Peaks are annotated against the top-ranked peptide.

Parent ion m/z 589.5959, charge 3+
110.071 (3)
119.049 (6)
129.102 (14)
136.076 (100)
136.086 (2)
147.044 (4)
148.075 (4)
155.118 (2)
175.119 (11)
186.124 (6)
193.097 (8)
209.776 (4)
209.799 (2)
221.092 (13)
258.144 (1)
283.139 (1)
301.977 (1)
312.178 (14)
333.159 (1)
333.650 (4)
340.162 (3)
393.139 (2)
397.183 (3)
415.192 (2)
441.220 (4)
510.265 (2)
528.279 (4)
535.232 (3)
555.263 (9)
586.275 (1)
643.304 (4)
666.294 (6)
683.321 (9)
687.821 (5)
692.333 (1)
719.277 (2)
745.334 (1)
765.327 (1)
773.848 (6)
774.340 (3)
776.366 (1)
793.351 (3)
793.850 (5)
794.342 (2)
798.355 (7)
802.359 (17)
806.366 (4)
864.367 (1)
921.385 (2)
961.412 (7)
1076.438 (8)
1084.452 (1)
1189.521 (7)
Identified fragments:
y1	175.119
y2	312.178
y3	441.220
y4	555.263
y5	683.321
y6	798.355
y7	961.412
y8	1076.438
y9	1189.521
y11^2+	687.821
y12^2+	745.334
y13^2+	773.848
y14^2+	802.359
b2	221.092
b4	393.139
b8	806.366
b10	1084.452
y5-17	666.294
y5-18^2+	333.159
y5-17^2+	333.650
y13-17^2+	765.327
y14-18^2+	793.351
y14-17^2+	793.850
a2	193.097
GK internal	186.124
immonium H	110.071
immonium Y	136.076
Possible sequences:
1. YGGDGKLDYDQNEHR (99%)
Mods: none; Precursor error: +0.2 ppm; Precursor neutral mass: 1765.766 Da; Residues the ladder does not order: G5-K6

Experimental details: The sample originates from Arabidopsis thaliana. The sample: strain: Columbia-0; genotype: wild type. The digestion used trypsin. The instrument was Q Exactive HF, and the fragmentation method was HCD.